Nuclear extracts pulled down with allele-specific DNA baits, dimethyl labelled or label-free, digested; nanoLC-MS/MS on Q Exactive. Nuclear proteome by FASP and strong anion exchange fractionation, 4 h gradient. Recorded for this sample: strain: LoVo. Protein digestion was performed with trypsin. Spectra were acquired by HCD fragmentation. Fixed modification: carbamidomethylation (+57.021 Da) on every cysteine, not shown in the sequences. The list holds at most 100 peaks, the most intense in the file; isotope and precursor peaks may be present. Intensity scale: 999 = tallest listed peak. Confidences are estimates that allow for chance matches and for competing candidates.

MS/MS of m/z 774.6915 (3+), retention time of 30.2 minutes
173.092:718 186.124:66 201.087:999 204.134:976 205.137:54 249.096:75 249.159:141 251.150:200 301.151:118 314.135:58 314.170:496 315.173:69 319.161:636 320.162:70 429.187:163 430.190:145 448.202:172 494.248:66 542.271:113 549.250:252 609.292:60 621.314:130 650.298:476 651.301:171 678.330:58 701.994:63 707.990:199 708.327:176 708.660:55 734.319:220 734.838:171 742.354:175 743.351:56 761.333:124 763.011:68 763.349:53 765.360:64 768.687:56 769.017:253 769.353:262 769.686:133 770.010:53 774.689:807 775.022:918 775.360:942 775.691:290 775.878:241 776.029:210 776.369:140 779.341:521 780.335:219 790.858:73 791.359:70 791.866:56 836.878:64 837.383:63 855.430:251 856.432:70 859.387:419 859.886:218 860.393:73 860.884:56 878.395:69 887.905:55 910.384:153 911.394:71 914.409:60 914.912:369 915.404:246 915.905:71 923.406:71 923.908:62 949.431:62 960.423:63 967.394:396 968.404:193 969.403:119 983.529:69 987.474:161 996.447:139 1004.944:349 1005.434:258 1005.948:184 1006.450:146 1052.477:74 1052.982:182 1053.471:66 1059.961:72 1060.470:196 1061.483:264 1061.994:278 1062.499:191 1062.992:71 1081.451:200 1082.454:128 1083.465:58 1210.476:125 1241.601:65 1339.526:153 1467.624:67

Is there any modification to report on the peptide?
Affirmative: deamidation on N18.

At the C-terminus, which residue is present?
K = lysine.

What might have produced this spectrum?
AELYQHLKEENGMETTEN(deam)GK
Estimated confidence: 0.99
Next best: none in contention

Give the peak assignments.
ion	m/z
a(2)	173.09
y(2)-H2O	186.12
b(2)	201.09
y(2)	204.13
y(2)+i	205.14
HL internal	251.15
y(3)-H2O	301.15
b(3)	314.17
b(3)+i	315.17
y(3)	319.16
y(3)+i	320.16
YQH internal	429.19
y(4)-H2O	430.19
y(4)	448.20
LYQH internal	542.27
y(5)	549.25
b(10)(2+)	621.31
y(6)	650.30
y(6)+i	651.30
b(11)(2+)	678.33
y(18)(3+)	707.99
y(18)(3+)+i	708.33
y(18)(3+)+2i	708.66
y(13)(2+)	734.32
b(6)	742.35
b(6)+i	743.35
y(7)-H2O	761.33
precursor-H2O(3+)	768.69
precursor-NH3(3+)	769.02
precursor-NH3(3+)+i	769.35
precursor-NH3(3+)+2i	769.69
precursor(3+)	774.69
precursor(3+)+i	775.02
precursor(3+)+2i	775.36
precursor(3+)+3i	775.69
y(7)	779.34
y(14)(2+)	790.86
y(14)(2+)+i	791.36
y(14)(2+)+2i	791.87
b(14)(2+)	836.88
b(14)(2+)+i	837.38
b(7)	855.43
b(7)+i	856.43
y(15)(2+)	859.39
y(15)(2+)+i	859.89
y(15)(2+)+2i	860.39
b(15)-H2O(2+)	878.40
y(8)	910.38
y(8)+i	911.39
y(16)-H2O(2+)	914.41
y(16)-NH3(2+)	914.91
y(16)(2+)	923.41
y(16)(2+)+i	923.91
y(9)	967.39
y(9)+i	968.40
y(9)+2i	969.40
b(8)	983.53
y(17)-NH3(2+)	996.45
y(17)(2+)	1004.94
y(18)-H2O(2+)	1052.48
y(18)-NH3(2+)	1052.98
b(18)(2+)	1059.96
y(18)(2+)	1061.48
y(18)(2+)+i	1061.99
y(18)(2+)+2i	1062.50
y(18)(2+)+3i	1062.99
y(10)	1081.45
y(10)+i	1082.45
y(10)+2i	1083.47
y(11)	1210.48
b(10)	1241.60
y(12)	1339.53
y(13)	1467.62